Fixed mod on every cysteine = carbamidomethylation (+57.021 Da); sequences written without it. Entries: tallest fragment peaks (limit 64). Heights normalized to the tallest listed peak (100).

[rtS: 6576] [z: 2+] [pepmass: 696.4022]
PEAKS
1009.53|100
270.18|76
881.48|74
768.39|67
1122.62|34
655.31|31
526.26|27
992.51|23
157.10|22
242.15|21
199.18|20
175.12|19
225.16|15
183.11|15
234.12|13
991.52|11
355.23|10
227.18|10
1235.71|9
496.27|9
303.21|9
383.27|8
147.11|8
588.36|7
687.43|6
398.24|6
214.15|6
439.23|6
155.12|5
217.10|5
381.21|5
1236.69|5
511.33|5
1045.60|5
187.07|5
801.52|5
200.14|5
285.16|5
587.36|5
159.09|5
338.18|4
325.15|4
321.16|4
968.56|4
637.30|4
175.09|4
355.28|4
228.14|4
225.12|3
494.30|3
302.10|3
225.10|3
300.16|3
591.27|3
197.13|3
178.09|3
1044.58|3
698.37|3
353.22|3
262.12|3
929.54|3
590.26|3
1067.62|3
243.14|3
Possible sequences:
#1 GVLIQILESTYR, 0.99
Modifications: none; Elemental formula: C63H106N16O19; Theoretical neutral mass: 1390.7820 Da; Precursor mass error: +5.6 ppm; Share of listed intensity explained: 74%; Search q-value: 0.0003; Neutral mass: 1390.790 Da; Order not fixed by the main ion series: G1-V2, T10-Y11
Fragment assignments: b2 157.10, y1 175.12, internal-LI-CO 199.18, internal-IQ-CO 214.15, internal-LE-H2O 225.12, internal-LI 227.18, internal-IQ 242.15, internal-LE 243.14, b3 270.18, y2-NH3 321.16, b4 383.27, y3 439.23, b5-NH3 494.30, y8-H2O++ 496.27, b5 511.33, y4 526.26, y5-H2O 637.30, y5 655.31, y6 768.39, y7 881.48, y8-H2O 991.52, y8-NH3 992.51, y8 1009.53, y9 1122.62, y10 1235.71

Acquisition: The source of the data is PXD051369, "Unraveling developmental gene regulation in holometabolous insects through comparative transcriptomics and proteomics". The specimen is from Bombyx mori. Experimental condition: material: whole animal; time: pupa, day 3 post-pupation; stage: pupa. Digestion enzyme: trypsin. Instrument: Orbitrap Exploris 480; fragmentation: HCD.